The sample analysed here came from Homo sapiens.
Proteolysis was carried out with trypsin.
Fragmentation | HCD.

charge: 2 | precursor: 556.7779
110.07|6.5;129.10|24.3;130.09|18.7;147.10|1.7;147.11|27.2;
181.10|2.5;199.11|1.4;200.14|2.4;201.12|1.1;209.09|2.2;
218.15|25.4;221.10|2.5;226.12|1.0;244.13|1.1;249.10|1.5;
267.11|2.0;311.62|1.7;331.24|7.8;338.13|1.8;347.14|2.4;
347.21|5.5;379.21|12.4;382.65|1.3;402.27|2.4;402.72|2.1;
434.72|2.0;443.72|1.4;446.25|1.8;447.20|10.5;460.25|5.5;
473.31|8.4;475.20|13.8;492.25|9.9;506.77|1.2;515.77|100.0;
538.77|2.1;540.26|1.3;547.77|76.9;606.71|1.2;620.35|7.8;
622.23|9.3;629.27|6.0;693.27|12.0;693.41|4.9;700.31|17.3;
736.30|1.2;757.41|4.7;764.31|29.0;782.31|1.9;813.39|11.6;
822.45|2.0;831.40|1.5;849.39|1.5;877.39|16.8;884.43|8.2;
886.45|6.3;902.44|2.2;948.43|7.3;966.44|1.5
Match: EPEHM[+15.9949]AALAK (0.99)
Mods: oxidation on M5
Chemical formula: C47H77N13O16S
Calculated monoisotopic mass: 1111.5332 Da
Precursor error: +7.2 ppm
Matched intensity: 68%
Backbone bonds with an ion: 9 of 9
Protein: C-Jun-amino-terminal kinase-interacting protein 1 (MAPK8IP1, Q9UQF2)
Protein's organism: Homo sapiens
Measured neutral mass: 1111.541 Da
Order not fixed by the main ion series: none
Fragment assignments:
110.07|6.5 = imm. H;129.10|24.3 = y1-H2O;130.09|18.7 = y1-NH3;147.10|1.7 = unknown;147.11|27.2 = y1;
181.10|2.5 = unknown;199.11|1.4 = a2;200.14|2.4 = y2-H2O;201.12|1.1 = y2-NH3;209.09|2.2 = b2-H2O;
218.15|25.4 = y2;221.10|2.5 = unknown;226.12|1.0 = unknown;244.13|1.1 = unknown;249.10|1.5 = internal-EH-H2O;
267.11|2.0 = internal-EH;311.62|1.7 = b5-H2O++;331.24|7.8 = y3;338.13|1.8 = b3-H2O;347.14|2.4 = b6-H2O++;
347.21|5.5 = y7-CH4SO++;379.21|12.4 = y7++;382.65|1.3 = b7-H2O++;402.27|2.4 = y4;402.72|2.1 = unknown;
434.72|2.0 = y8-H2O++;443.72|1.4 = y8++;446.25|1.8 = unknown;447.20|10.5 = unknown;460.25|5.5 = y9-CH4SO++;
473.31|8.4 = y5;475.20|13.8 = b4-H2O;492.25|9.9 = y9++;506.77|1.2 = unknown;515.77|100.0 = unknown;
538.77|2.1 = unknown;540.26|1.3 = unknown;547.77|76.9 = parent-H2O++;606.71|1.2 = unknown;620.35|7.8 = y6;
622.23|9.3 = b5-H2O;629.27|6.0 = unknown;693.27|12.0 = b6-H2O;693.41|4.9 = y7-CH4SO;700.31|17.3 = unknown;
736.30|1.2 = unknown;757.41|4.7 = y7;764.31|29.0 = b7-H2O;782.31|1.9 = b7;813.39|11.6 = unknown;
822.45|2.0 = y8-CH4SO;831.40|1.5 = b8-CH4SO;849.39|1.5 = unknown;877.39|16.8 = b8-H2O;884.43|8.2 = unknown;
886.45|6.3 = y8;902.44|2.2 = b9-CH4SO;948.43|7.3 = b9-H2O;966.44|1.5 = b9